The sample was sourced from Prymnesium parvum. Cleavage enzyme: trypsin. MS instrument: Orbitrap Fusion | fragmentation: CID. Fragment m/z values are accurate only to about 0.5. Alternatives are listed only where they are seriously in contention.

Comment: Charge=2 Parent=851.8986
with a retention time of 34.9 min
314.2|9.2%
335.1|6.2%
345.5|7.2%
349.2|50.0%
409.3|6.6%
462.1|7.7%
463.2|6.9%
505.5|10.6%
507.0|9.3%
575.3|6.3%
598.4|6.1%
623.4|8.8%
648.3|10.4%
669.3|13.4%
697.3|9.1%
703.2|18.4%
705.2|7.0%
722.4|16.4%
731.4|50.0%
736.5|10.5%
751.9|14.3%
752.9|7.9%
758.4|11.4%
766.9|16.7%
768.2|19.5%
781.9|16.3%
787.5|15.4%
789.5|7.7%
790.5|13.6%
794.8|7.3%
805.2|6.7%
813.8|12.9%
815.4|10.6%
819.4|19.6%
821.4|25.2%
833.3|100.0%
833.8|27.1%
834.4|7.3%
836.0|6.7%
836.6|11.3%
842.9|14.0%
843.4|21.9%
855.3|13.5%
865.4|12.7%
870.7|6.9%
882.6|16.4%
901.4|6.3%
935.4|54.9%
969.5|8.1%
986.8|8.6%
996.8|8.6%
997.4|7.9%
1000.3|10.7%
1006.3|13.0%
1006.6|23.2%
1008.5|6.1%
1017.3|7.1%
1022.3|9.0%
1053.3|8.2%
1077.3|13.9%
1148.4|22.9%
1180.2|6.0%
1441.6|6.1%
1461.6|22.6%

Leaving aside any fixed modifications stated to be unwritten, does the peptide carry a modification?
Modifications to report: none.

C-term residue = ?
Arginine, i.e. R.

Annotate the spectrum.
y3 (349.2); y8 (821.4); y9 (935.4); y10 (1006.6); y11 (1077.3); y12 (1148.4); y15 (1461.6); y15++ (731.4); y16++ (766.9); b8 (697.3); b9 (768.2); b10 (882.6); b11 (969.5); b16 (1441.6); b10-NH3 (865.4); a7 (598.4); a8 (669.3); parent-H2O++ (842.9)

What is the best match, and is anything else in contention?
VAAPSEAAANSNDGVSSR (confidence 99%)

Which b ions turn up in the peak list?
b8, b9, b10, b11 and b16.

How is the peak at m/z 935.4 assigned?
m/z 935.4 is identified as y9, representing the last 9 residues (NSNDGVSSR), charge 1+.